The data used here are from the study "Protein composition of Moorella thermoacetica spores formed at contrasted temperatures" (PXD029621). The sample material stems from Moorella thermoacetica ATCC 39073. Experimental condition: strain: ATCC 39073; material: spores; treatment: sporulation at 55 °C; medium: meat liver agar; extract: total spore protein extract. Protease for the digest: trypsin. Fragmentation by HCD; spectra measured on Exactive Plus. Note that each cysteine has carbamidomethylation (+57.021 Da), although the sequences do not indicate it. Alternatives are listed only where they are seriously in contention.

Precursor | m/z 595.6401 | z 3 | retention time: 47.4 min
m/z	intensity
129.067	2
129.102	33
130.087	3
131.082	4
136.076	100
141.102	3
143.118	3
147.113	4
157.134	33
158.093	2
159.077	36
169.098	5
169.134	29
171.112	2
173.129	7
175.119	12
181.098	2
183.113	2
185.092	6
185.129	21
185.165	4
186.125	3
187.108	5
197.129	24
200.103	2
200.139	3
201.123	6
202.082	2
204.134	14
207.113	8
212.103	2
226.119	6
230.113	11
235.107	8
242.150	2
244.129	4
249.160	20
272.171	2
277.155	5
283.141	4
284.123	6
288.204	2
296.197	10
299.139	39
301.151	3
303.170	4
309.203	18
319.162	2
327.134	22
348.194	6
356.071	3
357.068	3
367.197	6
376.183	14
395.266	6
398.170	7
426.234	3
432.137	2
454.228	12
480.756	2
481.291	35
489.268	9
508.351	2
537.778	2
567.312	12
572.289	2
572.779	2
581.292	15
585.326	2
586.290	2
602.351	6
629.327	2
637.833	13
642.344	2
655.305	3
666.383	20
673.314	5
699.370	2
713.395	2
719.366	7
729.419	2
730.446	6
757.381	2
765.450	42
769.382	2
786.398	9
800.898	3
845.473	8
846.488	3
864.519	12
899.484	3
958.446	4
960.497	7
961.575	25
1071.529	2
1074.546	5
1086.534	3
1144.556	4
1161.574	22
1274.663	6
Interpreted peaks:
136.08  imm. Y
157.13  a2
1161.57  y11
185.13  b2
581.29  y11^2+
204.13  y2
376.18  y4
637.83  y12^2+
489.27  y5
845.47  y8
960.50  y9
398.17  internal AYY
719.37  y13^2+
730.45  y7
348.19  b3
1274.66  y12
602.35  y6
187.11  y2-NH3
1074.55  y10
1144.56  y11-NH3
800.90  y14^2+
301.15  y3-H2O
186.13  y2-H2O
432.14  internal SNDD
572.78  y11-NH3^2+
629.33  y12-NH3^2+
480.76  y9^2+
319.16  y3
537.78  y10^2+
585.33  y6-NH3
572.29  y11-H2O^2+
Proposed peptides: {"LAYYISNDDKLIGDKG": "99%"}
Mods: none
Formula: C80H125N19O27
Calculated mass: 1783.8992 Da
Backbone bonds with an ion: 13 of 15
Residues whose order the peaks leave open: L1-A2, K15-G16
Further peaks fit a co-eluting peptide: TGAPVVVLSYGK, charge 2, m/z 595.84; its peaks: y1 147.11, b2 159.08, b3 230.11, y3 367.20, b5 426.23, y4 454.23, y5 567.31, y6 666.38, y7 765.45, y8 864.52, y9 961.58